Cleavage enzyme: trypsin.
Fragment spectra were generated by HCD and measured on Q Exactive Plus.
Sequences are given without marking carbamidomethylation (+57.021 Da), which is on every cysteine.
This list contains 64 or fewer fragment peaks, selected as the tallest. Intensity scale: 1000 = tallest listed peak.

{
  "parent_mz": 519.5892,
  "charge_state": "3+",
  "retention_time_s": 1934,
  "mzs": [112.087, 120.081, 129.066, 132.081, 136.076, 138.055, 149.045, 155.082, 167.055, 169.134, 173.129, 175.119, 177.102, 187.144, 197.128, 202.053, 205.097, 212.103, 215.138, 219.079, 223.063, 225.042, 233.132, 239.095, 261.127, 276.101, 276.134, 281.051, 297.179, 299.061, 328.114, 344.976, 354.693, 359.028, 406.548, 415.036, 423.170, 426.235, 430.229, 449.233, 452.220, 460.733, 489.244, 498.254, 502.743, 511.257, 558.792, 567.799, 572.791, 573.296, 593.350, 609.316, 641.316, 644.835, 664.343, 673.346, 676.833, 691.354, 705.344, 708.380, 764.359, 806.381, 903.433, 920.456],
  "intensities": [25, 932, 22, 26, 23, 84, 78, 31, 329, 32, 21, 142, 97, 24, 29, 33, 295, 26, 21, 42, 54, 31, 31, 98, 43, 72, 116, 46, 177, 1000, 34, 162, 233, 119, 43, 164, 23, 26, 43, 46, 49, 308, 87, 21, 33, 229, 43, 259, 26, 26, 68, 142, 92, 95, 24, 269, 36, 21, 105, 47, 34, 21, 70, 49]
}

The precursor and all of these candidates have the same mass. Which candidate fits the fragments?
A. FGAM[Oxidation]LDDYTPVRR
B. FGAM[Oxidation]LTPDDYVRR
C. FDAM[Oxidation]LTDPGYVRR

The answer is FGAM[Oxidation]LTPDDYVRR, option B.

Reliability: 99%
Peak labels: imm(R-NH3) 112.087; imm(F) 120.081; int(GA) 129.066; imm(Y) 136.076; y1 175.119; a2 177.102; int(LT-CO) 187.144; int(LT-H2O) 197.128; b2 205.097; int(LT) 215.138; int(AM[Oxidation]) 219.079; int(M[Oxidation]L-CO) 233.132; int(M[Oxidation]L) 261.127; int(GAM[Oxidation]) 276.101; b3 276.134; y4²⁺ 297.179; int(PDD) 328.114; y5²⁺ 354.693; b4 423.170; y7-NH3²⁺ 452.220; y7²⁺ 460.733; parent-CH4SO³⁺ 498.254; y8-NH3²⁺ 502.743; y8²⁺ 511.257; y9-H2O²⁺ 558.792; y9²⁺ 567.799; y4 593.350; y10-CH4SO²⁺ 609.316; y10²⁺ 641.316; y11-CH4SO²⁺ 644.835; y12-CH4SO²⁺ 673.346; y11²⁺ 676.833; y5-NH3 691.354; y12²⁺ 705.344; y5 708.380; y6-NH3 806.381; y7-NH3 903.433; y7 920.456